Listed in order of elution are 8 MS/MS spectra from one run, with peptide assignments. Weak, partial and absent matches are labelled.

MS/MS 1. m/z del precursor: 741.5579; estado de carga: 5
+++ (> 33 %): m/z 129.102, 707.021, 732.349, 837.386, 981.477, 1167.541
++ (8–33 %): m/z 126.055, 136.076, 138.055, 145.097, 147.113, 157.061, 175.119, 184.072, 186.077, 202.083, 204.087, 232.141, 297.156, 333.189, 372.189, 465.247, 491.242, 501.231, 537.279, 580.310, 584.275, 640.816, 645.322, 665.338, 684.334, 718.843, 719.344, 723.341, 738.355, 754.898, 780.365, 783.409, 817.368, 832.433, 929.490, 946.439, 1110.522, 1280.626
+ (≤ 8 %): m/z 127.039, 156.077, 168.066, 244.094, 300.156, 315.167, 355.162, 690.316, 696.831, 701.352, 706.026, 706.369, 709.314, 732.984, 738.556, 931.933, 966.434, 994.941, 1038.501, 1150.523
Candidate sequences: no reliable match

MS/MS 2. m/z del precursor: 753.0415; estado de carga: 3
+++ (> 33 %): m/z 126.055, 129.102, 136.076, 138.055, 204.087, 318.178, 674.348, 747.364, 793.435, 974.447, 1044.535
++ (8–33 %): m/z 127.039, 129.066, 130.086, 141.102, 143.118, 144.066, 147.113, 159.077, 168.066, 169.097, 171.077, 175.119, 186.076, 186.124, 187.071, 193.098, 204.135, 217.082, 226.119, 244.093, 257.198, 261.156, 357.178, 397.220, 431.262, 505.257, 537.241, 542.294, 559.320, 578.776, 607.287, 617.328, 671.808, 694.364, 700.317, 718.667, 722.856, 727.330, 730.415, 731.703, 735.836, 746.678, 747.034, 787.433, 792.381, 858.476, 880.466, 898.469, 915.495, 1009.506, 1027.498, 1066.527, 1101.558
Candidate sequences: not identified

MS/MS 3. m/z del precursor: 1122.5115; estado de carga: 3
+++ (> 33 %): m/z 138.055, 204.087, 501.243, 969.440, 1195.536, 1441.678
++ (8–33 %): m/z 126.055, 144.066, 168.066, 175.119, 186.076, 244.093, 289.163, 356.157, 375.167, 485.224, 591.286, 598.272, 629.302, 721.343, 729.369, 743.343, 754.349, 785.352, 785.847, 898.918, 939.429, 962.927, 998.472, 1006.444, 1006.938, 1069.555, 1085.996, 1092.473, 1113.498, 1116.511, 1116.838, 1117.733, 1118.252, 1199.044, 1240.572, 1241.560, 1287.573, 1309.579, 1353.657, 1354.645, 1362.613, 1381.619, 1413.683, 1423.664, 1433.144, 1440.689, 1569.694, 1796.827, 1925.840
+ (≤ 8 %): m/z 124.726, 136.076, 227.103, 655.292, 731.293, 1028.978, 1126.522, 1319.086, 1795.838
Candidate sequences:
  RPPYSQPGN(+0.98)QDISPGGGSPYNPEPENQPDNR (0.95)
Chemical formula: C142H209N43O53 | Error: +4.3 ppm | Order not shown by the fragments: R1-Q6, P7-N9, P14-S18, P19-Y20, P22-E23, P24-E25, P28-D29
Peak labels: 1195.536 (y10); 969.440 (y8); 1441.678 (b13); 501.243 (y4); 729.369 (b6); 962.927 (y18(2+)); 1241.560 (b11); 1116.838 (parent-17(3+)); 289.163 (y2); 1085.996 (b21(2+)); 1354.645 (b12); 1199.044 (b23(2+)); 785.847 (y13(2+) iso1); 598.272 (y10(2+)); 1569.694 (y13); 485.224 (y8(2+)); 1796.827 (b18); 1309.579 (y11); 785.352 (y13(2+)); 1006.938 (y19(2+) iso1); 1423.664 (b13-18); 375.167 (internal-PYN); 743.343 (y6); 1433.144 (b27(2+)); 356.157 (internal-PGGGS); 175.119 (y1); 1116.511 (parent-18(3+)); 1006.444 (y19(2+)); 244.093 (internal-N(+0.98)Q); 898.918 (b18(2+)); 998.472 (b9); 629.302 (y5); 721.343 (b13(2+)); 1413.683 (a13); 136.076 (imm Y); 655.292 (y11(2+)); 1319.086 (y25(2+)); 227.103 (internal-PE); 1126.522 (b10); 1028.978 (b20(2+))

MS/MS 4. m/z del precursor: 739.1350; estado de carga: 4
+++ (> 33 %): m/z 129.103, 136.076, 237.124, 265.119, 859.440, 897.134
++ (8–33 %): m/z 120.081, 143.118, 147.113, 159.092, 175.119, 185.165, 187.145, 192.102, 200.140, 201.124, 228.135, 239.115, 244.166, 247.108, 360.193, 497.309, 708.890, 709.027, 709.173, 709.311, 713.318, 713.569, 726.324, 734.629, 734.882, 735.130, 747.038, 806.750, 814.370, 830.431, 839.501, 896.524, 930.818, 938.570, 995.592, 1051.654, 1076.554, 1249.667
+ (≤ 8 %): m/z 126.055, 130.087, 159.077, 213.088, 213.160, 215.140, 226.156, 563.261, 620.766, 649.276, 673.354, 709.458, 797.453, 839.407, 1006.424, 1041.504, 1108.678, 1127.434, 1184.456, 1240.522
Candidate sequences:
  YTISASNAHGNDSADIEVIVVD(+57.02)KPGVPK (0.15)
  YTISASNAHGNDSADIEVIVVDK(+57.02)PGVPK (0.15)
Localization is not certain.
Peak labels (best match): 136.076 (imm Y); 897.134 (y26(3+)); 237.124 (a2); 859.440 (y25(3+)); 265.119 (b2); 129.103 (y1-18); 244.166 (y2); 247.108 (b2-18); 734.882 (parent-18(4+) iso1); 147.113 (y1); 497.309 (y5); 360.193 (b3-18); 187.145 (internal-TI-28); 995.592 (y9); 201.124 (internal-IS); 896.524 (y8); 830.431 (y24(3+)); 930.818 (y27(3+)); 735.130 (parent-18(4+) iso2); 806.750 (y23(3+)); 185.165 (internal-VI-28); 734.629 (parent-18(4+)); 130.087 (y1-17); 159.077 (internal-SA); 1108.678 (y10); 213.160 (internal-VI); 215.140 (internal-TI); 226.156 (y2-18); 797.453 (y7)

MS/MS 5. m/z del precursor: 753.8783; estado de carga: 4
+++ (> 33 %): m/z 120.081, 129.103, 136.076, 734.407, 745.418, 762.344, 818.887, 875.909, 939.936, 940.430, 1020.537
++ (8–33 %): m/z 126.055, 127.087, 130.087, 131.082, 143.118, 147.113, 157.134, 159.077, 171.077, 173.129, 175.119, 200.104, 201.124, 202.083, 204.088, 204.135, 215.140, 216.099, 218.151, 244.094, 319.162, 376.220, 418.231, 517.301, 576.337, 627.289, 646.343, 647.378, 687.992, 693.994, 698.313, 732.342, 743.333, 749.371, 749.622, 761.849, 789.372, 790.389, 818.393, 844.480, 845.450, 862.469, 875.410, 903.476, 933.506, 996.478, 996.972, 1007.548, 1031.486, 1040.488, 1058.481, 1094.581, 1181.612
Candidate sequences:
  RQ(+0.98)AEQELSDAHEQLNELSAQSASLSAAK (0.50)
  RQAEQ(+0.98)ELSDAHEQLNELSAQSASLSAAK (0.45)
Localization is not certain.
Peak labels (best match): 940.430 (b16(2+)); 734.407 (y8); 129.103 (y1-18); 875.909 (b15(2+)); 762.344 (b13(2+)); 1020.537 (y11); 818.887 (b14(2+)); 862.469 (y9); 996.972 (b17(2+)); 1031.486 (b18-18(2+)); 147.113 (y1); 647.378 (y7); 576.337 (y6); 627.289 (b16(3+)); 749.371 (parent-18(4+)); 933.506 (y10); 1040.488 (b18(2+)); 130.087 (y1-17); 749.622 (parent-17(4+)); 201.124 (y2-17); 159.077 (internal-SA); 131.082 (internal-SA-28); 376.220 (y4); 1058.481 (b9); 216.099 (internal-QS); 693.994 (b18(3+)); 789.372 (b21(3+)); 743.333 (b6); 698.313 (b12(2+)); 244.094 (internal-NE); 200.104 (internal-AQ); 218.151 (y2)

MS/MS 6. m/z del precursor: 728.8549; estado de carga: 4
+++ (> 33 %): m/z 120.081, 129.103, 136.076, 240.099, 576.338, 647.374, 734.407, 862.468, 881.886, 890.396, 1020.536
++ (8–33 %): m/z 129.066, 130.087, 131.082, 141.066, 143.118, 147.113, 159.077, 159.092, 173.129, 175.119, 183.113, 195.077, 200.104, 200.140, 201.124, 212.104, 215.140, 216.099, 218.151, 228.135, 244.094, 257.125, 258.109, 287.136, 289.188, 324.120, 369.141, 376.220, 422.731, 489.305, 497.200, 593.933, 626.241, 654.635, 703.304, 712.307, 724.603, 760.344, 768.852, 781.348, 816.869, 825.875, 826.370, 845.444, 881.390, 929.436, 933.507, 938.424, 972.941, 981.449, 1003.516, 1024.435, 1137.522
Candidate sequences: no confident match

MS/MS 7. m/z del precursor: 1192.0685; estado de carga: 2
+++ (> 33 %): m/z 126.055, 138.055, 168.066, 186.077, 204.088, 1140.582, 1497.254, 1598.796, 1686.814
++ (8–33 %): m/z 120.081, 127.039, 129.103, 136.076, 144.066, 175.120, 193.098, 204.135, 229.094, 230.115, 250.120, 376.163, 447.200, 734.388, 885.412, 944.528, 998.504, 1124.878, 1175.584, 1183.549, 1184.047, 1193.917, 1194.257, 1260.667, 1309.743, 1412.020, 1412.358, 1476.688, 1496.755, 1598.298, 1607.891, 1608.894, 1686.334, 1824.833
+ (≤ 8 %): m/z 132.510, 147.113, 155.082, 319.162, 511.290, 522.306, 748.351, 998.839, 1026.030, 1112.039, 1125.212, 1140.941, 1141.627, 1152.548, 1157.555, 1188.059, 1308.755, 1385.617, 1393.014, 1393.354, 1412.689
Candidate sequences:
  NNFALGYQSGDFALHTNVDN(+0.98)GK (0.90)
Chemical formula: C104H151N29O36 | Error: +14.6 ppm | Protein: Voltage-dependent anion-selective channel protein 3 (101739703, A0A8R2APP9) | Location: 250-271 | Species: Bombyx mori | Order not shown by the fragments: L5-A13, T16-D19
Peak labels: 229.094 (b2); 376.163 (b3); 136.076 (imm Y); 1184.047 (parent-17(2+) iso1); 998.504 (y9); 129.103 (y1-18); 120.081 (imm F); 447.200 (b4); 204.135 (y2); 1183.549 (parent-17(2+)); 885.412 (y8); 319.162 (y3); 1385.617 (b13); 147.113 (y1); 748.351 (y7)

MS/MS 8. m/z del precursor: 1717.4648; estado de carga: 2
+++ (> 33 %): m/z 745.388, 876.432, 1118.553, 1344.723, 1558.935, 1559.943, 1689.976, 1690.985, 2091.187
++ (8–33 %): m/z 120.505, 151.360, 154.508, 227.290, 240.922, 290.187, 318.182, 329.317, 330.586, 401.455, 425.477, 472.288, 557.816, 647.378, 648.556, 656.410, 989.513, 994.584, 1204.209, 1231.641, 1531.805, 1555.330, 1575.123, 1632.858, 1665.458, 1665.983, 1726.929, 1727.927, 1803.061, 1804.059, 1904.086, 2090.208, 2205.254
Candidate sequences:
  (+57.02)-FLLEGQMIELIWTIMPAFTLIFIALPSLR (0.40)
Peak labels: 1559.943 (y14 iso1); 1558.935 (y14); 876.432 (b7); 1690.985 (y15 iso1); 745.388 (b6); 1689.976 (y15); 1118.553 (b9); 1344.723 (b11); 1231.641 (b10); 318.182 (b2); 472.288 (y4); 989.513 (b8); 1727.927 (b14-18 iso1); 656.410 (y6); 1804.059 (y16 iso1); 290.187 (a2); 1726.929 (b14-18); 1803.061 (y16)

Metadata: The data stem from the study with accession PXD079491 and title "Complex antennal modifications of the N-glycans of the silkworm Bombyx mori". The material is from Bombyx mori. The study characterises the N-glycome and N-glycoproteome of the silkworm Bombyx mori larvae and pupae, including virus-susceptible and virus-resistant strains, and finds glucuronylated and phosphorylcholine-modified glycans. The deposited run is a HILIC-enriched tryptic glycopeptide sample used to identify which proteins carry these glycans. Experimental condition: extract: HILIC glycopeptide enrichment, trypsin in-solution digest. Cleaved with trypsin. Acquisition details: instrument Q Exactive HF, fragmentation HCD.